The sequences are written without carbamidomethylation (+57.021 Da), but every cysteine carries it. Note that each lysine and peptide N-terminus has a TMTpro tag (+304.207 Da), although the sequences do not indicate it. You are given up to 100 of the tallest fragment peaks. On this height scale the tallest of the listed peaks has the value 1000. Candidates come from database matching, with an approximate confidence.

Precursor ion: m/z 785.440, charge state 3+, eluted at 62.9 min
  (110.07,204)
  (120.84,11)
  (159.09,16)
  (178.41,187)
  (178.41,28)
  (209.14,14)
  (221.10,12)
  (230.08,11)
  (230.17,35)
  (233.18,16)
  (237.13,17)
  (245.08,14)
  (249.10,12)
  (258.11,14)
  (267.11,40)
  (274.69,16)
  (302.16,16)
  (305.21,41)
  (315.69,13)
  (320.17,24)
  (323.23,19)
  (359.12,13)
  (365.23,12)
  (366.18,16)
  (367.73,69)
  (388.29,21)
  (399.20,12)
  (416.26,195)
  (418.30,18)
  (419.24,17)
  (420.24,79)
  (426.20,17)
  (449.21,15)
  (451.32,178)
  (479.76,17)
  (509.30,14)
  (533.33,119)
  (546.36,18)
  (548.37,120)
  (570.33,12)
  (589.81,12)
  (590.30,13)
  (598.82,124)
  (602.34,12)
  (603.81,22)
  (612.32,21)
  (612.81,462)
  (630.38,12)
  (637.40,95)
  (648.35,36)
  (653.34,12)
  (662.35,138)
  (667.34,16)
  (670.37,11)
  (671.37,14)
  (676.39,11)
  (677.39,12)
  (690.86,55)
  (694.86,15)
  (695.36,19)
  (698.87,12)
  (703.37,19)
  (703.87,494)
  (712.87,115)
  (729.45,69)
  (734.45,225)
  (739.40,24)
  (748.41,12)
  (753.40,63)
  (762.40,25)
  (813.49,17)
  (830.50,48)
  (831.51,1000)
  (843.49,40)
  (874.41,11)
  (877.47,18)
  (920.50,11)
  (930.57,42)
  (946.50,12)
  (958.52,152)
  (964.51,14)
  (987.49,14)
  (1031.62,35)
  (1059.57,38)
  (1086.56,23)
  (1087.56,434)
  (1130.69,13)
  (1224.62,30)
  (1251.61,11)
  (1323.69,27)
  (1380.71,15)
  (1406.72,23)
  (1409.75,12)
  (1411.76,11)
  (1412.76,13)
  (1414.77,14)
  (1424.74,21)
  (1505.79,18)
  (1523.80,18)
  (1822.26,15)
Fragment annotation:
mz,ion
110.07,H immonium
159.09,W immonium
209.14,int(HV-CO)
230.08,int(ND)
237.13,int(HV)
245.08,int(DE)
249.10,int(EH-H2O)
267.11,int(EH)
305.21,whole tag
359.12,int(NDE)
366.18,int(EHV)
367.73,y3²⁺
416.26,y4²⁺
420.24,b1
426.20,int(PVND)
451.32,y1
533.33,b2
603.81,b8-H2O²⁺
612.81,b8²⁺
630.38,b3
637.40,y2
653.34,b9-H2O²⁺
662.35,b9²⁺
703.87,b10-H2O²⁺
712.87,b10²⁺
729.45,b4
734.45,y3
753.40,b11-H2O²⁺
762.40,b11²⁺
813.49,y4-H2O
831.51,y4
843.49,b5
930.57,y5
958.52,b6
1031.62,y6
1059.57,a7
1087.56,b7
1130.69,y7
1224.62,b8
1323.69,b9
1406.72,b10-H2O
1424.74,b10
1505.79,b11-H2O
1523.80,b11
Proposed peptide: DLPVNDEHVTVPPWK - secure
Modifications: only the fixed ones; Theoretical neutral mass: 2353.2927 Da; Cleavages seen: 14 of 14; Protein: Cyclin-A2 (CCNA2, P20248); Protein's organism: Homo sapiens; Residues whose order the peaks leave open: none

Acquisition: The analysed material came from Homo sapiens. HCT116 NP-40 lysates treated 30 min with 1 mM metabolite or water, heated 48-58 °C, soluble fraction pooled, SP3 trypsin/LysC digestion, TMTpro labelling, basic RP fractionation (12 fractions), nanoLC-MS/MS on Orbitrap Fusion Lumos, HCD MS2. Sample conditions: strain: HCT116; material: cell lysate; extract: soluble fraction after 48-58 °C heat gradient; multiplexed treatments: water control, O-acetyl-ADP-ribose, ADP-ribose, nicotinamide, NAD, AMP (1 mM each). Protease: trypsin. These are HCD spectra acquired on Orbitrap Fusion Lumos.